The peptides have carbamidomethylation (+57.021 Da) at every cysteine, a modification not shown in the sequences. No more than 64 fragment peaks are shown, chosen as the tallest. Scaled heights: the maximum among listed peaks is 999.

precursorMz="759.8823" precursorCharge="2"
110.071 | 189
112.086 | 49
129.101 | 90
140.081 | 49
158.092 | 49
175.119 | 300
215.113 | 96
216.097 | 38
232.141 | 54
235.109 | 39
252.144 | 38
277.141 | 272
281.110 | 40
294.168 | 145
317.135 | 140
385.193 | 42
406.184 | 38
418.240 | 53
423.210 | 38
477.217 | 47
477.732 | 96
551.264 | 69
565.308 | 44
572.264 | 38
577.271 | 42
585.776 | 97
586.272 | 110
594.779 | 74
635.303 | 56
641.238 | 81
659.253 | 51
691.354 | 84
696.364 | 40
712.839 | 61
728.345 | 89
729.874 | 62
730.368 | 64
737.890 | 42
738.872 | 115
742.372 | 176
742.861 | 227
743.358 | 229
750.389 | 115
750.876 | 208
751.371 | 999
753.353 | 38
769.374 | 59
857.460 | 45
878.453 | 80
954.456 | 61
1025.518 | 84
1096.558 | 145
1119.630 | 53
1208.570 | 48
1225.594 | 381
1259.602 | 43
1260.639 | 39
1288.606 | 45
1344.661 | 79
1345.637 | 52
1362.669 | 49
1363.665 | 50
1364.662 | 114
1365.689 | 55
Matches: {"HREAFQANFSVGR": "confident"}
Modifications: none | Chemical formula: C66H99N23O19 | Monoisotopic mass: 1517.7488 Da | Error: +0.8 ppm | Cleavages seen: 11 of 12
What each peak is:
- 175.119: y1+
- 232.141: y2+
- 418.240: y4+
- 565.308: y5+
- 750.389: y7+
- 878.453: y8+
- 1025.518: y9+
- 1096.558: y10+
- 1225.594: y11+
- 691.354: y12++
- 294.168: b2+
- 423.210: b3+
- 769.374: b6+
- 385.193: b6++
- 954.456: b8+
- 477.732: b8++
- 551.264: b9++
- 594.779: b10++
- 158.092: y1-NH3+
- 215.113: y2-NH3+
- 1208.570: y11-NH3+
- 1364.662: y12-NH3+
- 277.141: b2-NH3+
- 406.184: b3-NH3+
- 477.217: b4-NH3+
- 585.776: b10-H2O++
- 586.272: b10-NH3++
- 635.303: b11-H2O++
- 750.876: parent-H2O++
- 751.371: parent-NH3++
- 235.109: int(FS)
- 110.071: immonium H
- 112.086: immonium R-NH3

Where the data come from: Recorded for this sample: run type: standard. Tandem mass spectra were obtained by HCD. The peptides are synthetic standards.